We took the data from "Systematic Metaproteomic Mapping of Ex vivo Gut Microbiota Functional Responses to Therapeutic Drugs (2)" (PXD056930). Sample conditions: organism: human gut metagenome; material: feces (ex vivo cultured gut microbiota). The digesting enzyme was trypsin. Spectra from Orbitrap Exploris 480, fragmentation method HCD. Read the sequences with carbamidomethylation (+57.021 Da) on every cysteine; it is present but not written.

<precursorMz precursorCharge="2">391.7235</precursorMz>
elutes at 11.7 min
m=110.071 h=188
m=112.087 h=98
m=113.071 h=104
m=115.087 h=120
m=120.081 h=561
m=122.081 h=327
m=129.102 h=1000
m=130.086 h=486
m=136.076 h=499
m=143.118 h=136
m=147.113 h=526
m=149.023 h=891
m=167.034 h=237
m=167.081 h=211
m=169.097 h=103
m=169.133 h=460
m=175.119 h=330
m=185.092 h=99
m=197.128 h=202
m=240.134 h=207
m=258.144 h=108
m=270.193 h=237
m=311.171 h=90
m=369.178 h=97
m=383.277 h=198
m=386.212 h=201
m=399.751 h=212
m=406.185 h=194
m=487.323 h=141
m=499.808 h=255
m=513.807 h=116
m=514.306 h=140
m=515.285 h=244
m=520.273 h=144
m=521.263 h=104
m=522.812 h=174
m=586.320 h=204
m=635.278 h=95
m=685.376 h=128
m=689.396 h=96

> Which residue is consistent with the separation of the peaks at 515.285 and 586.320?
A residue mass of 71.037, that of alanine (A), matches the observed gap of 71.035.

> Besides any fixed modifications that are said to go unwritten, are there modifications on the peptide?
None to report.

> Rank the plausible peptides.
1. PVAPAAEK 98%

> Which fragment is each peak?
{"y1-18": 129.102, "y1-17": 130.086, "y1": 147.113, "a2": 169.133, "b2": 197.128, "internal APA": 240.134, "y5^2+": 258.144, "internal APAA": 311.171, "internal PAAE": 369.178, "y5": 515.285, "y6": 586.320}

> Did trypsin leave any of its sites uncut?
It has none.

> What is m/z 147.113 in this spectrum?
m/z 147.113 corresponds to y1, i.e. the last residue (K), charge 1+.